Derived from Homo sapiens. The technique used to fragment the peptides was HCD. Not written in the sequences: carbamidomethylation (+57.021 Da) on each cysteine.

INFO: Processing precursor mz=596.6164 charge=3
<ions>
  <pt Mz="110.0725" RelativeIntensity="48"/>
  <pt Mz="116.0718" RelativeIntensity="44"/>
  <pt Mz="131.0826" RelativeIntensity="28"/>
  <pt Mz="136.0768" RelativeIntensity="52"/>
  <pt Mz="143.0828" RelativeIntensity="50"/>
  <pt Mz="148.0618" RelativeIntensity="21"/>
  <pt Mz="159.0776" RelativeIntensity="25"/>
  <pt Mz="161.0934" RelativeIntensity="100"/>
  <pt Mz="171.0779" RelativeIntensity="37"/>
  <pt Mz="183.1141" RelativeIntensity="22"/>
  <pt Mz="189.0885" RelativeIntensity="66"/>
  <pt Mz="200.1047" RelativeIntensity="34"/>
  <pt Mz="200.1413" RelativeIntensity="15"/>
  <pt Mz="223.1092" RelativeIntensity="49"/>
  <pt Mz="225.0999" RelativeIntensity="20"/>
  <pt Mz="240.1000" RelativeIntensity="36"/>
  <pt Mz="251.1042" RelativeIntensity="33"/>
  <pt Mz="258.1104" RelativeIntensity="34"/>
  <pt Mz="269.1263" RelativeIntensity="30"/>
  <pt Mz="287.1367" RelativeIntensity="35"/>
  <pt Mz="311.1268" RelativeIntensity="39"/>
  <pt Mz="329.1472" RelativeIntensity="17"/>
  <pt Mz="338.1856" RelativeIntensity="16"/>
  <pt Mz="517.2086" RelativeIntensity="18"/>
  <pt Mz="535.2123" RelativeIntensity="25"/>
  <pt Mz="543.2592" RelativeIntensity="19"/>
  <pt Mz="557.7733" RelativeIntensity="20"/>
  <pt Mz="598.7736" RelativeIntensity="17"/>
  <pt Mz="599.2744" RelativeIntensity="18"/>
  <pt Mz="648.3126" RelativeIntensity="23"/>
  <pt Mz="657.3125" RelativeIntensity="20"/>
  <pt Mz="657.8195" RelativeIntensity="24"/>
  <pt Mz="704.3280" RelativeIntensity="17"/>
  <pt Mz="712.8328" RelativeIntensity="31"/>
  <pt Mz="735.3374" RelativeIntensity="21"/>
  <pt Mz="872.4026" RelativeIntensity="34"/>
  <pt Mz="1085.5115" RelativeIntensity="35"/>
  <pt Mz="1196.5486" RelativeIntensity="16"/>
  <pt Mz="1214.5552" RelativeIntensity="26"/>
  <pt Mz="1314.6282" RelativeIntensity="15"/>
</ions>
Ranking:
1. TSSAQVEGGVHSLHSYE | 99%
Modifications: none
Chemical formula: C75H114N22O29
Theoretical neutral mass: 1786.8122 Da
Error: +8.5 ppm
Explained intensity: 80%
Bond coverage: 8 of 16
Protein: Inosine-5'-monophosphate dehydrogenase 2 (IMPDH2, P12268)
Protein positions: 494-510
Measured neutral mass: 1786.827 Da
Peak identities:
| m/z | ion |
|---|---|
| 110.0725 | H immonium |
| 131.0826 | int(SA-CO) |
| 136.0768 | Y immonium |
| 148.0618 | y1 |
| 159.0776 | int(SA) |
| 161.0934 | a2 |
| 171.0779 | b2-H2O |
| 189.0885 | b2 |
| 200.1047 | int(AQ) |
| 223.1092 | int(SY-CO) |
| 225.0999 | int(HS) |
| 251.1042 | int(SY) |
| 258.1104 | b3-H2O |
| 269.1263 | int(SAQ-H2O) |
| 287.1367 | int(SAQ) |
| 311.1268 | y2 |
| 329.1472 | b4-H2O |
| 338.1856 | int(HSL) |
| 517.2086 | y4-H2O |
| 543.2592 | y10^2+ |
| 598.7736 | y11-H2O^2+ |
| 599.2744 | y11-H2O^2+ M+1 |
| 648.3126 | y12-H2O^2+ |
| 657.3125 | y12^2+ |
| 657.8195 | y12^2+ M+1 |
| 712.8328 | y13-NH3^2+ |
| 735.3374 | y6 |
| 872.4026 | y7 |
| 1085.5115 | y10 |
| 1196.5486 | y11-H2O |
| 1214.5552 | y11 |